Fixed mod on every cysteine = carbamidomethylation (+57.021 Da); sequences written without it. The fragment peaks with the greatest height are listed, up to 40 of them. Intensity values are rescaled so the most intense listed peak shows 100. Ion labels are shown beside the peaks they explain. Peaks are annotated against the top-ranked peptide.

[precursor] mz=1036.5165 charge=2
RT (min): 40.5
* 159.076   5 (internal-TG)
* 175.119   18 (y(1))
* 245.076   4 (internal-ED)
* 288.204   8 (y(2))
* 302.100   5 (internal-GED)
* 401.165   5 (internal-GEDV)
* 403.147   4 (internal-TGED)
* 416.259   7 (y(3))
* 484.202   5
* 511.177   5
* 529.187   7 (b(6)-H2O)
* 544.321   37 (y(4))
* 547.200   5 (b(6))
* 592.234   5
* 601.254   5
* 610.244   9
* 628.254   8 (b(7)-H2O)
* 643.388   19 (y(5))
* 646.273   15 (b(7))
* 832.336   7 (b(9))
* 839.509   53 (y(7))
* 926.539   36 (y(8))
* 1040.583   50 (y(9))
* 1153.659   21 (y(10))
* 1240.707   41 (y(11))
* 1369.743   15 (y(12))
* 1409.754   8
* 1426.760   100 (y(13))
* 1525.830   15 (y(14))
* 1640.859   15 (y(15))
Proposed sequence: GSTGEDVGESLNSPVVQQLR (0.99)
Modified residues: none | Formula: C85H142N26O34 | Calculated mass: 2071.0182 Da | Precursor mass error: +0.1 ppm | Share of listed intensity explained: 93% | Backbone bonds with an ion: 14 of 19 | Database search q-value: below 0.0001 | Precursor neutral mass: 2071.018 Da | Residues the ladder does not order: G1-E5, P14-V15

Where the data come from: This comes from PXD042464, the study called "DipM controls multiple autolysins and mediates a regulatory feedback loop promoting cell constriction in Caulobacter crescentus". The material is from Caulobacter vibrioides. Digestion was done with trypsin. Instrument and fragmentation method: Q Exactive Plus, HCD.